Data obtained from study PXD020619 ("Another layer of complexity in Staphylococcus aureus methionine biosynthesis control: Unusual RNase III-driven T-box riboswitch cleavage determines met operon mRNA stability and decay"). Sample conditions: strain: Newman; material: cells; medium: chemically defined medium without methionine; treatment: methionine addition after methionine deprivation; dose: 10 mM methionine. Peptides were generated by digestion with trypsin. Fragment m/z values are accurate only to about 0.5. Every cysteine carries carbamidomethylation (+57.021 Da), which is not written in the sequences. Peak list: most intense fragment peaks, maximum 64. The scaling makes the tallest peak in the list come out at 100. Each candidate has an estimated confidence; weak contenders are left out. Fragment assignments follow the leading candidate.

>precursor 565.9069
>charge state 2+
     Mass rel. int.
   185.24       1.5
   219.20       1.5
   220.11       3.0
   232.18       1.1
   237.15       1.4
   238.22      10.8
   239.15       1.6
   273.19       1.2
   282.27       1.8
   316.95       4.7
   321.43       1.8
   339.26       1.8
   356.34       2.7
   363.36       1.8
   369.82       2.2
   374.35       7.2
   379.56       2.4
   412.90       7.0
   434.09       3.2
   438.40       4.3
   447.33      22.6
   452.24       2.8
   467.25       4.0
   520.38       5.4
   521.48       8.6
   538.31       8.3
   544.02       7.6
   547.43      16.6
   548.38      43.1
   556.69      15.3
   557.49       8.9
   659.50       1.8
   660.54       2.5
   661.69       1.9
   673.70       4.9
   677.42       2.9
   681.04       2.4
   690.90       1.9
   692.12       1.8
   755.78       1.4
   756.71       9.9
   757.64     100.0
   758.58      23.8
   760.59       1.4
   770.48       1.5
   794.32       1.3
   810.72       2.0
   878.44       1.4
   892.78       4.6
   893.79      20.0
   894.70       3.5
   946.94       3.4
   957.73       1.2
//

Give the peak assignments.
547.43: y(4)+
660.54: y(5)+
757.64: y(6)+
379.56: y(6)++
893.79: y(7)+
447.33: y(7)++
238.22: b(2)+
374.35: b(3)+
946.94: b(8)+
220.11: b(2)-H2O+
356.34: b(3)-H2O+
556.69: parent-H2O++
758.58: y(6)+ 13C
894.70: y(7)+ 13C

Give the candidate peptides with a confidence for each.
TK[Label:13C(6)15N(2)]K[Label:13C(6)15N(2)]PILLK[Label:13C(6)15N(2)]R[Label:13C(6)15N(4)]
Certainty: 99%